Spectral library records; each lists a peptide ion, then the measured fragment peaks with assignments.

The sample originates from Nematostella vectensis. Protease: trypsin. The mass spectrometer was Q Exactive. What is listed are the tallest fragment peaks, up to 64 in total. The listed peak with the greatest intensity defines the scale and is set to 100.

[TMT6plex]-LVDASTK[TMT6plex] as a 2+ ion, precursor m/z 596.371
100.103 2
100.112 3
101.071 2
110.071 28
111.073 2
136.075 5
155.081 3
158.135 5
175.118 6
176.159 14
188.159 7
229.166 2
230.169 100 tag ion
248.180 10
261.154 3
303.699 2
313.242 2
315.258 21 a1
339.233 2
343.253 41 b1
367.228 7
376.274 27 y1
414.326 4 a2
433.296 2
442.321 18 b2
444.300 2
473.327 16
477.322 12 y2
478.262 2
489.358 3
513.323 3
521.301 3
531.331 7
557.348 50 b3
564.353 15 y3
573.317 2
574.356 5
581.364 2
587.364 7 prec-18^2+
588.428 2
593.288 2
598.840 2
628.384 11 b4
635.390 44 y4
640.395 7
650.379 3
668.390 11
692.354 2
715.416 9 b5
717.421 2
750.416 23 y5
761.384 3
788.469 2 a6
798.454 2 b6-18
816.465 4 b6
834.475 5
849.484 29 y6
877.474 2
962.569 13
998.576 2
1016.586 11
1033.605 26
1034.603 82
1167.713 2
Match probability: 0.99